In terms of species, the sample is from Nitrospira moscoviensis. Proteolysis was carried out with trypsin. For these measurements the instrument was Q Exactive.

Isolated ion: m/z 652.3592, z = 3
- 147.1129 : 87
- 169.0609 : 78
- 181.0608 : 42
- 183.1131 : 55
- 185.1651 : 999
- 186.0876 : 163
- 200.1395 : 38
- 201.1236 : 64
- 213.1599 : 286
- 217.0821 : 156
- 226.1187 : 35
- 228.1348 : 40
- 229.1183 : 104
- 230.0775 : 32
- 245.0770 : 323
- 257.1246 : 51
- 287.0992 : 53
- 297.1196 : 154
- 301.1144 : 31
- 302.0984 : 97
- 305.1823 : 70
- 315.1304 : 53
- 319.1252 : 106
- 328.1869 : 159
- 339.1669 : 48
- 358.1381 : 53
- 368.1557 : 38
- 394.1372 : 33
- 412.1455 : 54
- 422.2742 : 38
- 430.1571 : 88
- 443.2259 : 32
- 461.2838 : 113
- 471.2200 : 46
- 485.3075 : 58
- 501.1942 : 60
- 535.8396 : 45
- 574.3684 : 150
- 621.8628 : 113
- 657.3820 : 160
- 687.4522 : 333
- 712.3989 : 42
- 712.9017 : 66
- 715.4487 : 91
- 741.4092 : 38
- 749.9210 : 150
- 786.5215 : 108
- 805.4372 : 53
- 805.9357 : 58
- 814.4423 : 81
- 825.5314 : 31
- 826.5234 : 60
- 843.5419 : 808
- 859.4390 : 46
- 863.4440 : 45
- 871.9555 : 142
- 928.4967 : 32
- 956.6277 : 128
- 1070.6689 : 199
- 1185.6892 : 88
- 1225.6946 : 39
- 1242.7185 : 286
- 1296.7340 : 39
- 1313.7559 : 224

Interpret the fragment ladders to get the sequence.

The precursor ion at m/z 652.3592 carries charge 3+, so its neutral mass is 1954.056 Da.

y series from the C-terminal end, starting value H2O + H+ (19.018):
y1 147.1129: +128.0951 = K
y3 305.1823: +158.0694 = possibly A + S, or G + T (order not shown)
y4 461.2838: +156.1015 = R
y5 574.3684: +113.0846 = L/I
y6 687.4522: +113.0838 = L/I
y7 786.5215: +99.0693 = V
y8 843.5419: +57.0204 = G
y9 956.6277: +113.0858 = L/I
y10 1070.6689: +114.0412 = N
y11 1185.6892: +115.0203 = D
y12 1242.7185: +57.0293 = G
y13 1313.7559: +71.0374 = A
From the last y ion up to MH+: 641.31 = an unresolved gap

The b ions, taken from the N-terminus, build up from a proton (1.007):
b2 213.1599: +212.1526 = possibly L/I + V (order not shown)
b3 328.1869: +115.0270 = D

Between the cleavages of b 328.1869 and y 1313.7559, by the precursor mass: 314.13 = possibly Q + W (order not shown)

What the steps support is (212.1526 Da)D(314.13 Da)AGDNLGVLLR(158.0694 Da)K; they leave the rest open. Each L may be isoleucine.

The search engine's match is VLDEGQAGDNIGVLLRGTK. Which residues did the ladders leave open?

VL accounts for the 212.1526 gap (calc. 212.152).
EGQ accounts for the 314.13 gap (calc. 314.123).
GT accounts for the 158.0694 gap (calc. 158.069).
Its calculated mass is 1954.048 Da, and the precursor gives 1954.056.

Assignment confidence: very high
Fragment ions:
mz,ion
147.1129,y1+
185.1651,a2+
186.0876,internal GQ
200.1395,internal NI-CO
201.1236,internal LD-CO
213.1599,b2+
217.0821,internal DE-CO
228.1348,internal NI
229.1183,internal LD
230.0775,internal DN
245.0770,internal DE
257.1246,internal GQA
287.0992,internal GDN
297.1196,internal EGQ-H2O
302.0984,internal DEG
305.1823,y3+
315.1304,internal EGQ
328.1869,b3+
358.1381,internal AGDN
422.2742,y8++
430.1571,internal DEGQ
461.2838,y4+
535.8396,y10++
574.3684,y5+
621.8628,y12++
657.3820,y13++
687.4522,y6+
712.3989,y14-H2O++
712.9017,y14-NH3++
741.4092,y15-NH3++
749.9210,y15++
786.5215,y7+
805.4372,y16-H2O++
805.9357,y16-NH3++
814.4423,y16++
825.5314,y8-H2O+
826.5234,y8-NH3+
843.5419,y8+
863.4440,y17-NH3++
871.9555,y17++
928.4967,y18++
956.6277,y9+
1070.6689,y10+
1185.6892,y11+
1225.6946,y12-NH3+
1242.7185,y12+
1296.7340,y13-NH3+
1313.7559,y13+